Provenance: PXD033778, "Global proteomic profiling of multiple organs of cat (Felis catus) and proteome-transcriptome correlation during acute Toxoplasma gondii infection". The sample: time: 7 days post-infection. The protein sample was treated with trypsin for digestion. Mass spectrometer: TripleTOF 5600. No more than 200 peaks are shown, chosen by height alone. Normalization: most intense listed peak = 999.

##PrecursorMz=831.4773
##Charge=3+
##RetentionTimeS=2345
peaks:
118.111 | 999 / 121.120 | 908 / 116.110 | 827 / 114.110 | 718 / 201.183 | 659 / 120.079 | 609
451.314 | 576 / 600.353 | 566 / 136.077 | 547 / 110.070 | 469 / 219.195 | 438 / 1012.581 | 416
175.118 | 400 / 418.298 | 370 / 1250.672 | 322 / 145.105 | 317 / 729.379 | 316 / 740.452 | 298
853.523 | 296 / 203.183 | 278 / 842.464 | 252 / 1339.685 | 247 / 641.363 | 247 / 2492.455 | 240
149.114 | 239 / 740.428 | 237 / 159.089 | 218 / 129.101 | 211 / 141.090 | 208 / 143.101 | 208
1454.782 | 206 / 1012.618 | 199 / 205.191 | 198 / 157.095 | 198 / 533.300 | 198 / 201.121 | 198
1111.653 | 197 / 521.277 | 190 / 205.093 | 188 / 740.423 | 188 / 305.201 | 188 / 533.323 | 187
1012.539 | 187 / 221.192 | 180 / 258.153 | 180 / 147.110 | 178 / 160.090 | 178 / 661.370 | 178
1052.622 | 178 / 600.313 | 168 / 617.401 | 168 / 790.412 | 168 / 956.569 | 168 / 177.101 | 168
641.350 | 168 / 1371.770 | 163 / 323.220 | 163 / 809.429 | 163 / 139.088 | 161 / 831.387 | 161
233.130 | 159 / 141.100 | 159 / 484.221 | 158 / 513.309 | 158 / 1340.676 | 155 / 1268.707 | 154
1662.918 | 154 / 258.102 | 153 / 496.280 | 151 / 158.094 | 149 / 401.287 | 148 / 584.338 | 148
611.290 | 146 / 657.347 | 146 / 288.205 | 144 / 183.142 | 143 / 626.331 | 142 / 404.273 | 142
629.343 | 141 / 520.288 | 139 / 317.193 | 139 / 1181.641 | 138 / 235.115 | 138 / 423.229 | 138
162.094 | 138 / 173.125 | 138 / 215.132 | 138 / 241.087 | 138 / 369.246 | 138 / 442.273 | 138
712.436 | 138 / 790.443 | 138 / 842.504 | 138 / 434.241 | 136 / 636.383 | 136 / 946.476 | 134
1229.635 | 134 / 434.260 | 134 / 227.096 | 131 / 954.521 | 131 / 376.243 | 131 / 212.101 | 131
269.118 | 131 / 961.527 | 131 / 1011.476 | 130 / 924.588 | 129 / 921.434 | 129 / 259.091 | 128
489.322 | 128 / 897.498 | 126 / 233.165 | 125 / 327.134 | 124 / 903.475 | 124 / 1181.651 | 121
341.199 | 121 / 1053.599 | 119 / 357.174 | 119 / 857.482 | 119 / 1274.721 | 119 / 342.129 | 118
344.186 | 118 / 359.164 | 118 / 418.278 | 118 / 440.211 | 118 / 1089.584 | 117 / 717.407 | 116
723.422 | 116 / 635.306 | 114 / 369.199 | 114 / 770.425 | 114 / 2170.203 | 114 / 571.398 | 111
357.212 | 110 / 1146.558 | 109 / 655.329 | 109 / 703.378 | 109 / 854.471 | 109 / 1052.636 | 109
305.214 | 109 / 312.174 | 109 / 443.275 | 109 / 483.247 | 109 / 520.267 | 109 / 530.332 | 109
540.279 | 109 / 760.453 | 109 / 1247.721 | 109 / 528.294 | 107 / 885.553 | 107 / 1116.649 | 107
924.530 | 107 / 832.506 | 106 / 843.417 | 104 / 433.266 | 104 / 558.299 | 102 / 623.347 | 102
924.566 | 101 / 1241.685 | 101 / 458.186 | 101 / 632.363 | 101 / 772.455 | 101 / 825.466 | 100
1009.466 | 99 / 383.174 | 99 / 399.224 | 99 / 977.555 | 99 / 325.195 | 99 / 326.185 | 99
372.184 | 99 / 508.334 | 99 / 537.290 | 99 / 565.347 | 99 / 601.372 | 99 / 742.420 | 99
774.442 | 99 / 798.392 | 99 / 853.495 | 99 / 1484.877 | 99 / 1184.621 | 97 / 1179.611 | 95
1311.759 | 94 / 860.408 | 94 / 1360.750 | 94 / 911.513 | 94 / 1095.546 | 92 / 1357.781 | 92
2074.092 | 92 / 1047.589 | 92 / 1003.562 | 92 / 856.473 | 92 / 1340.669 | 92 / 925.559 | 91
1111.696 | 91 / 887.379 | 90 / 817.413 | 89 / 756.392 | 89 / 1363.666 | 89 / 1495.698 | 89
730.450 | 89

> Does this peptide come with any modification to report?
Yes, the following: an iTRAQ 8-plex tag on the N-terminus.

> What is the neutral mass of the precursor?
The value is 2491.410 Da, the product of (m/z − 1.00728) and 3.

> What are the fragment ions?
175.118 (y1); 600.353 (y5); 729.379 (y6); 842.464 (y7); 1012.581 (y9); 1111.653 (y10); 1311.759 (y12); 442.273 (b1); 513.309 (b2); 584.338 (b3); 641.363 (b4); 740.428 (b5); 853.523 (b6); 924.566 (b7); 1052.622 (b8); 1181.641 (b9); 1268.707 (b10); 158.094 (y1-NH3); 258.153 (y2-H2O); 623.347 (b4-H2O); 1250.672 (b10-H2O); 626.331 (b10-NH3 2+); 825.466 (p-H2O 3+); 357.212 (int. SLVG); 110.070 (H immonium); 305.214 (tag ion); 114.110 (tag reporter); 116.110 (tag reporter); 118.111 (tag reporter); 121.120 (tag reporter)

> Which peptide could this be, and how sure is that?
{"[+304.2054]-HAAGVLAQESLVGLLEPINTR": "99%"}

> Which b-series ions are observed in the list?
b1, b2, b3, b4, b5, b6, b7, b8, b9 and b10.

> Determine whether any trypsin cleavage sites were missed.
No.

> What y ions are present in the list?
y1, y5, y6, y7, y9, y10 and y12.